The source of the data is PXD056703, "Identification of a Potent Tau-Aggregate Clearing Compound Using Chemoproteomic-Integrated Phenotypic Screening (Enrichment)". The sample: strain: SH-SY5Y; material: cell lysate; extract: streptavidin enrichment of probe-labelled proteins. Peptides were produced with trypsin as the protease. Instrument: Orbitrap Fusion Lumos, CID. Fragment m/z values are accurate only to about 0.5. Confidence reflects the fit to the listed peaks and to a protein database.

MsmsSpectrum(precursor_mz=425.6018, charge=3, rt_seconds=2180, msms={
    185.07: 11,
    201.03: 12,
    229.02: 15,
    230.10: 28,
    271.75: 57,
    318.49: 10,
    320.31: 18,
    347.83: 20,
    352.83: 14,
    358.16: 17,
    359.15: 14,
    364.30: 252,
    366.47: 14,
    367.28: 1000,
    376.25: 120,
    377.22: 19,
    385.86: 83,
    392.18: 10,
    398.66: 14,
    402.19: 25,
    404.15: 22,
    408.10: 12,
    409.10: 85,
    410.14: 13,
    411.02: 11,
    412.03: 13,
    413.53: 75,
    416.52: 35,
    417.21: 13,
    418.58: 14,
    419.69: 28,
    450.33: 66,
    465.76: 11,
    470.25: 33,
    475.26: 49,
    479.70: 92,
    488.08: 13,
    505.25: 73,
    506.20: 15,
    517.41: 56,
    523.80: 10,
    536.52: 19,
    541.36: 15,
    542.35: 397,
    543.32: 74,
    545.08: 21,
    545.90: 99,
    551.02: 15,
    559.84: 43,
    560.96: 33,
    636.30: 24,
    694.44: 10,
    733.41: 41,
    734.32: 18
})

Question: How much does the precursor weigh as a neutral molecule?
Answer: M = (m/z − 1.00728) × 3 = 1273.784 Da.

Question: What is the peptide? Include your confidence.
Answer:
1. LAK(tmt)PMEK(tmt) (prob. 99%)

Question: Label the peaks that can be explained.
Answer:
b3++	271.75
y5+++	364.30
y4++	367.28
y1+	376.25
y1+ isotope	377.22
b5++	385.86
b6++	450.33
y2+	505.25
y2+ isotope	506.20
b3+	542.35
b3+ isotope	543.32
y5++	545.90
y3+	636.30
y4+	733.41
y4+ isotope	734.32

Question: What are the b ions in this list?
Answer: b3, b5 and b6.

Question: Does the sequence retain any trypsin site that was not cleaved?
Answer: No missed cleavages.

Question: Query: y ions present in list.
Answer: y1, y2, y3, y4 and y5.